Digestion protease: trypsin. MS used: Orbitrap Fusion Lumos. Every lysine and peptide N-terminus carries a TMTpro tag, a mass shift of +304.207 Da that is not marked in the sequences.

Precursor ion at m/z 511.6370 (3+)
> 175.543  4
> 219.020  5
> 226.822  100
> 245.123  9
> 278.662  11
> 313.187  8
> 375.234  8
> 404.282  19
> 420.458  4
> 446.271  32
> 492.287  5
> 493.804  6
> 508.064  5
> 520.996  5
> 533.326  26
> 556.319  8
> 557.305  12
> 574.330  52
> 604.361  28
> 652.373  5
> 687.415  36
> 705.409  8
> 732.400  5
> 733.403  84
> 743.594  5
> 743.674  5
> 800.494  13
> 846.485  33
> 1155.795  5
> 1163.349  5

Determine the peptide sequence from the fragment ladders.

The neutral mass calculated from the precursor m/z 511.6370 and charge 3+ is 1531.889 Da.

y ions: C-terminus first, starting mass water plus a proton (19.018):
y ion 375.234: +356.216 = an unresolved gap
y ion 446.271: +71.037 = A
y ion 574.330: +128.059 = Q
y ion 687.415: +113.085 = L/I
y ion 800.494: +113.079 = L/I
Mass difference, last y ion to MH+: 732.40 = an unresolved gap

b ions in order from the N-terminus, measured from a proton (1.007):
b1 404.282: +403.275 = V with the terminal +304.21
b2 533.326: +129.044 = E
b3 604.361: +71.035 = A
b4 733.403: +129.042 = E
b5 846.485: +113.082 = L/I

That gives VEAELLQA{356.216}; these steps do not settle the rest. Each L may be isoleucine.

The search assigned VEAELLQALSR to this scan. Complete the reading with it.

356.216: LSR, 356.217 by calculation
The peptide's calculated mass is 1531.889 Da.

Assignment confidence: 99%
Interpreted peaks:
- b4, 733.40
- y5, 574.33
- y6, 687.42
- b5, 846.49
- y4, 446.27
- b3, 604.36
- b2, 533.33
- b1, 404.28
- y7, 800.49
- y5-NH3, 557.31
- y5-H2O++, 278.66
- y2-NH3, 245.12
- a4, 705.41
- internal LQA, 313.19
- y3, 375.23
- y5-H2O, 556.32